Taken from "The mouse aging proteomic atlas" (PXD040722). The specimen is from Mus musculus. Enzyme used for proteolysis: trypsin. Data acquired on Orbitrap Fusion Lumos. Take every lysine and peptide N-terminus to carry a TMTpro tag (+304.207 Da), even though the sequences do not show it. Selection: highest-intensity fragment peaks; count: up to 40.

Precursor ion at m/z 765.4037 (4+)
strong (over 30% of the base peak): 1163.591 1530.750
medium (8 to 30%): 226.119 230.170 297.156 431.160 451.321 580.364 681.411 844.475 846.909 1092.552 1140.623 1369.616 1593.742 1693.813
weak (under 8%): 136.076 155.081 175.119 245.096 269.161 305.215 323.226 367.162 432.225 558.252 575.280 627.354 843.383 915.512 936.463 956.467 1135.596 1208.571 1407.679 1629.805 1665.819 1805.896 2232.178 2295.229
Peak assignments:
m/z 451.321: y1 +K
m/z 580.364: y2 +E
m/z 681.411: y3 +T
m/z 844.475: y4 +Y
m/z 915.512: y5 +A
m/z 1140.623: y8 +PGA
m/z 627.354: b3 +QGH
m/z 936.463: b6 +HGD
m/z 1092.552: b8 +VG
m/z 1163.591: b9 +A
m/z 1407.679: b11 +PM[Oxidation]
m/z 1593.742: b13 +AD
m/z 846.909: b14 2+ +V
m/z 1805.896: b15 +I
m/z 1135.596: a9
m/z 155.081: internal PG
m/z 226.119: internal GAP
m/z 245.096: internal PM[Oxidation]
m/z 297.156: internal PGAA
m/z 431.160: internal PM[Oxidation]AD
m/z 136.076: imm(Y)
m/z 305.215: tag ion
Proposed peptide: QGHHGDVGAPM[Oxidation]ADVILPGAAYTEK [70%]; or QGHHGDVGAP[Oxidation]MADVILPGAAYTEK [30%]
These differ only in where the modification sits.
From protein: NADH-ubiquinone oxidoreductase 75 kDa subunit, mitochondrial (Ndufs1, Q91VD9) | Residues: 569-592 | Species: Mus musculus | Measured neutral mass: 3057.586 Da